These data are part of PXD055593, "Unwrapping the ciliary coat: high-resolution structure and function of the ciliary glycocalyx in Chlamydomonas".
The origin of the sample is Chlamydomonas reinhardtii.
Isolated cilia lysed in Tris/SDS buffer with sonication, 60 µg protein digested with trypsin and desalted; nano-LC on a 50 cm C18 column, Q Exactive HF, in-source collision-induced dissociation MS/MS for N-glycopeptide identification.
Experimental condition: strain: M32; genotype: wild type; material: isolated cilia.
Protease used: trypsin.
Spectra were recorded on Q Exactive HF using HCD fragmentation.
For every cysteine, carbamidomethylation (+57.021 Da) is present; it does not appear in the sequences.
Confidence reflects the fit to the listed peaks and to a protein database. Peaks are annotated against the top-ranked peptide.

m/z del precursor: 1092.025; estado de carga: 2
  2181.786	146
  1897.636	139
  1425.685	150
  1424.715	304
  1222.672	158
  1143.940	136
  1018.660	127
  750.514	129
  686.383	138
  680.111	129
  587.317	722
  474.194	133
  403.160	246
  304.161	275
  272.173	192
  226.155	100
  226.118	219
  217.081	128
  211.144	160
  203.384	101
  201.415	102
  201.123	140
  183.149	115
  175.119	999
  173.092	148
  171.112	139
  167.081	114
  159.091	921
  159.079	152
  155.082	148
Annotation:
175.119  y(1) +R
587.317  y(5)
686.383  y(6) +V
1222.672  y(12)
1424.715  y(14) +SD
217.081  b(2) +TD
403.160  b(3) +W
474.194  b(4) +A
171.112  internal AV
183.149  internal PL-CO
201.123  internal LS
211.144  internal PL
159.091  immonium W
Possible peptides:
1. TDWAADVSDAASHAVVPLSDR, probability 90%
Explained intensity: 63%; Cleavages seen: 8 of 20; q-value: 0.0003; Protein's organism: Chlamydomonas reinhardtii; Neutral mass: 2182.035 Da; Specificity: one end was not made by the enzyme; Residues whose order the peaks leave open: T1-D2, A5-V7, S8-D9, A10-V15, P17-D20